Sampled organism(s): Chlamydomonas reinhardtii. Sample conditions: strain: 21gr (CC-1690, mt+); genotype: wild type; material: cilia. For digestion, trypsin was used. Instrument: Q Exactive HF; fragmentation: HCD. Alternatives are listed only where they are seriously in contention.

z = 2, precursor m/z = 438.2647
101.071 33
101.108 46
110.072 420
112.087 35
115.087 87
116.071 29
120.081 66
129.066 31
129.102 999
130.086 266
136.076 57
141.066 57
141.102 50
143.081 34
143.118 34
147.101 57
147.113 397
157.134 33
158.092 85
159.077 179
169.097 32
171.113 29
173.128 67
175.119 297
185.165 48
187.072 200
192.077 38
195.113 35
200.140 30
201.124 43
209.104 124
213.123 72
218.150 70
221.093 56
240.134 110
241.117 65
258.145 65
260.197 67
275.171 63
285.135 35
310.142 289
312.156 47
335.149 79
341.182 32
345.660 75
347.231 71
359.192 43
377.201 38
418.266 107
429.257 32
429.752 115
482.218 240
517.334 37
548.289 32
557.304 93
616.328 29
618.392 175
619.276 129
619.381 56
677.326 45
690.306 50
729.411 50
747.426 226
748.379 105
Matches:
1. KETVASLK [99%]
PTMs: none
Elemental formula: C38H70N10O13
Theoretical neutral mass: 874.5124 Da
Matched intensity: 42%
Bond coverage: 7 of 7
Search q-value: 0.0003
Source protein: Ion transport domain-containing protein (CHLRE_09g390578v5, A0A2K3DE40)
Organism: Chlamydomonas reinhardtii
Specificity: one end was not made by the enzyme
Order taken from the database: none
Labelled peaks: 129.102 = y1-H2O+, 147.113 = y1+, 130.086 = y1-NH3+, 747.426 = y7+, 429.752 = p-NH3++, 240.134 = b2-H2O+, 418.266 = y4+, 347.231 = y3+, 260.197 = y2+, 258.145 = b2+, 241.117 = b2-NH3+, 729.411 = b7+, 101.108 = a1+, 359.192 = b3+, 201.124 = y4-NH3++, 517.334 = y5+, 429.257 = p-H2O++, 341.182 = b3-H2O+, 616.328 = b6+